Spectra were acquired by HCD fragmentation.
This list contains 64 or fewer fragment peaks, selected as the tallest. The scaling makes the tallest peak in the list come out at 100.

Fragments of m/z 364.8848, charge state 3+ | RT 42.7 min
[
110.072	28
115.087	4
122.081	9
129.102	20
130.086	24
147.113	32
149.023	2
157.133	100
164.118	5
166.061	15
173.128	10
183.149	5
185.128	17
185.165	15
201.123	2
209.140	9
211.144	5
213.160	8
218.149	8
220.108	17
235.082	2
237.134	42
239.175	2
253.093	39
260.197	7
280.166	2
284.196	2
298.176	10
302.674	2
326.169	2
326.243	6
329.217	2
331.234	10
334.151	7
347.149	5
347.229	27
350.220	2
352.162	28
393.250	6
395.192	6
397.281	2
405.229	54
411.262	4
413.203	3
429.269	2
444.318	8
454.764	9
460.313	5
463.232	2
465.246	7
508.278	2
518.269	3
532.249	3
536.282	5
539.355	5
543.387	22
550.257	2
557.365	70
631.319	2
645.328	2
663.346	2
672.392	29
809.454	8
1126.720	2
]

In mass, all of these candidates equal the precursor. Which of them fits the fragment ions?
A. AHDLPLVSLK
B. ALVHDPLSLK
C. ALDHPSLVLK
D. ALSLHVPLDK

B, sequence ALVHDPLSLK. Count the b and y ions that match: 3 for A, 12 for B, 4 for C and 3 for D.

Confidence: 99%
Peak labels:
- 157.133: a2
- 557.365: y5
- 405.229: y7++
- 237.134: int VH
- 253.093: int HD
- 147.113: y1
- 672.392: y6
- 352.162: int VHD
- 110.072: imm(H)
- 347.229: y3
- 130.086: y1-NH3
- 129.102: y1-H2O
- 185.128: b2
- 185.165: int LV-CO
- 173.128: int LS-CO
- 298.176: int PLS
- 454.764: y8++
- 209.140: int VH-CO
- 213.160: int LV
- 809.454: y7
- 260.197: y2
- 465.246: int LVHD
- 536.282: b5
- 460.313: y4
- 211.144: int PL
- 539.355: y5-H2O
- 183.149: int PL-CO
- 411.262: int PLSL
- 518.269: b5-H2O
- 413.203: int DPLS
- 201.123: int LS
- 280.166: int PLS-H2O
- 329.217: y3-H2O
- 463.232: int HDPL
- 284.196: b3
- 350.220: int LVH
- 326.169: int DPL